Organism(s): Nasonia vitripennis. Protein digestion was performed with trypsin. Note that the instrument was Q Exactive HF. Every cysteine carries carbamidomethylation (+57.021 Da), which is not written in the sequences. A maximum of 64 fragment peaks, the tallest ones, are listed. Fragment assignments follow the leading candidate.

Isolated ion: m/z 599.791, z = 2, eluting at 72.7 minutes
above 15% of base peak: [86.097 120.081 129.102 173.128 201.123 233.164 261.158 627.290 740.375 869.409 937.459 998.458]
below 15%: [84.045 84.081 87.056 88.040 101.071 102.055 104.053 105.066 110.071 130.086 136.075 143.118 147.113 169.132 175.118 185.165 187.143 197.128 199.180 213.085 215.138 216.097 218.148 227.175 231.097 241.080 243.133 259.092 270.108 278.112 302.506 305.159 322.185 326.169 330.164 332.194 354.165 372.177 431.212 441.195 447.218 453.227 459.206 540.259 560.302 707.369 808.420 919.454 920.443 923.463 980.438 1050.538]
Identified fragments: 84.045 = E-H2O immonium | 86.097 = L/I immonium | 102.055 = E immonium | 104.053 = M immonium | 120.081 = F immonium | 173.128 = a2 | 175.118 = y1 | 201.123 = b2 | 215.138 = int. IE-CO | 231.097 = int. EE-CO | 241.080 = int. EE-H2O | 243.133 = int. IE | 259.092 = int. EE | 305.159 = y2-NH3 | 322.185 = y2 | 330.164 = b3 | 354.165 = int. IEE-H2O | 372.177 = int. IEE | 431.212 = a4 | 441.195 = b4-H2O | 453.227 = y3 | 459.206 = b4 | 540.259 = y4 | 627.290 = y5 | 740.375 = y6 | 869.409 = y7 | 998.458 = y8
Rank 1: SIEEISSMFR (high)
Modified residues: none
Chemical formula: C51H83N13O18S
Calculated mass: 1197.5700 Da
Backbone bonds with an ion: 8 of 9
Neutral mass: 1197.567 Da
Residues the ladder does not order: S1-I2